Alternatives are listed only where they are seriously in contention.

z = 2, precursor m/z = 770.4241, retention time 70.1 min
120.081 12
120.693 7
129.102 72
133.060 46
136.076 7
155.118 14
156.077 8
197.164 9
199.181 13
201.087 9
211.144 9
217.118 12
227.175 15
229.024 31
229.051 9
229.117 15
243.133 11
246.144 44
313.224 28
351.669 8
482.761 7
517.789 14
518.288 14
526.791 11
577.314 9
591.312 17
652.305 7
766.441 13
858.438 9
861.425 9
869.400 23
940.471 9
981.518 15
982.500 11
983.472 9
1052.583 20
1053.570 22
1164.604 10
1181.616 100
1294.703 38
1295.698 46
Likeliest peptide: KLAPLNEGGTAELLN (confidence 99%)
Molecular formula: C67H114N18O23; Calculated monoisotopic mass: 1538.8304 Da; Precursor error: +2.1 ppm; Matched intensity: 61%; Bonds covered: 6 of 14; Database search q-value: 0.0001; Protein: Leucine zipper transcription factor-like protein 1 (LZTFL1, Q9NQ48); Position in protein: 137-151; Species: Homo sapiens
Peak annotations:
133.06: y(1)
246.14: y(2)
313.22: b(3)
766.44: b(7)
1052.58: b(11)
526.79: b(11) 2+
1181.62: b(12)
591.31: b(12) 2+
1294.70: b(13)
229.12: y(2)-NH3
482.76: b(10)-NH3 2+
517.79: b(11)-H2O 2+
1164.60: b(12)-NH3
199.18: internal LL-CO
201.09: internal AE
211.14: internal PL
227.18: internal LL
243.13: internal EL
518.29: b(11)-H2O 2+ 13C
1295.70: b(13) 13C

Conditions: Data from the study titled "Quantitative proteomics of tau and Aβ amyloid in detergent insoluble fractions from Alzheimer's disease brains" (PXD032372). The biological source of the sample is Homo sapiens. The sample: material: frontal cortex; clinical group: Alzheimer's disease. Cleaved with Lys-N. Mass spectrometer: Orbitrap Eclipse. Fragmentation method: HCD.